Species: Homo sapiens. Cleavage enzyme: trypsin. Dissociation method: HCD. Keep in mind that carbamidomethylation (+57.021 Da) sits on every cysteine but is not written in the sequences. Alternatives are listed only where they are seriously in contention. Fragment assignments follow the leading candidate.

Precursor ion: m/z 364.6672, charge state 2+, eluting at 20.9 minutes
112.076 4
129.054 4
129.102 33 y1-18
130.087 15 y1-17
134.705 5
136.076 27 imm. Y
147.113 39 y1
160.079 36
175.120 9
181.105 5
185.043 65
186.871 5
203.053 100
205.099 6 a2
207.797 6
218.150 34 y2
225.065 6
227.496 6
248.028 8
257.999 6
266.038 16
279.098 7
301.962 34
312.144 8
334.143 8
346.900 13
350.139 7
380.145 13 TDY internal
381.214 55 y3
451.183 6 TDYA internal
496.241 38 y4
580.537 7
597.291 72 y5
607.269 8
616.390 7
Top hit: MTDYAK
P(correct): 0.99
Close rivals: none in contention
Formula: C31H49N7O11S; Theoretical neutral mass: 727.3211 Da; Precursor mass error: -1.7 ppm; Share of listed intensity explained: 47%; Protein match: 26S proteasome non-ATPase regulatory subunit 8 (PSMD8, P48556); Protein positions: 299-304; Measured neutral mass: 727.320 Da; Order not fixed by the main ion series: none